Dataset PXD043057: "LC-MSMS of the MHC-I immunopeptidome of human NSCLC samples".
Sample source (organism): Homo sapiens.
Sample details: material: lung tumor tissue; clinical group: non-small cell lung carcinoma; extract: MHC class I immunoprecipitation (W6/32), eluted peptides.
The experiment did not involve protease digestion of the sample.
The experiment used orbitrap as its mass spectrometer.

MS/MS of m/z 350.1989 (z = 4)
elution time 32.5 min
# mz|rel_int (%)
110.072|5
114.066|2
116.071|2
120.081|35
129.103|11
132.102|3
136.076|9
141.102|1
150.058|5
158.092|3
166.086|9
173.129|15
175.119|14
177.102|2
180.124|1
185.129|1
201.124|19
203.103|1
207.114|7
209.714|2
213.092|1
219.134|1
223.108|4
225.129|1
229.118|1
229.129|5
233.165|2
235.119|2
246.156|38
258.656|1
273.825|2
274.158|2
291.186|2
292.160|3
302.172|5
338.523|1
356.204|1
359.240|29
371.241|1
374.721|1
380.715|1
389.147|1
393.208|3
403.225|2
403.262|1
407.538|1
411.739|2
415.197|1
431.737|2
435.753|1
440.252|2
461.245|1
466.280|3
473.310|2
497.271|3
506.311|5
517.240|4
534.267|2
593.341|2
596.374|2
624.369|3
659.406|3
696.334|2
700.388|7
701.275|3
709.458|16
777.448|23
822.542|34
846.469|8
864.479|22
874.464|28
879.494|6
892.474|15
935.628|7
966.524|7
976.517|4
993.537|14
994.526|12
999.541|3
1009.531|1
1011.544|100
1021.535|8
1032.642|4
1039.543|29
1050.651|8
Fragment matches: 175.119 -> y1; 246.156 -> y2; 359.240 -> y3; 180.124 -> y3 2+; 506.311 -> y4; 593.341 -> y5; 403.225 -> b6 2+; 892.474 -> b7; 1039.543 -> b8; 158.092 -> y1-NH3; 229.129 -> y2-NH3; 624.369 -> b5-H2O; 874.464 -> b7-H2O; 1021.535 -> b8-H2O; 864.479 -> a7; 1011.544 -> a8; 120.081 -> imm. F; 136.076 -> imm. Y
Interpretation: RRNKSYSFIAR (prob. 0.99)
Calculated monoisotopic mass: 1396.7688 Da | Intensity explained: 53% | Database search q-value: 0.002 | From protein: Calcium homeostasis endoplasmic reticulum protein (CHERP, Q8IWX8) | Taxon: Homo sapiens | Precursor neutral mass: 1396.766 Da | Residues whose order the peaks leave open: R1-Y6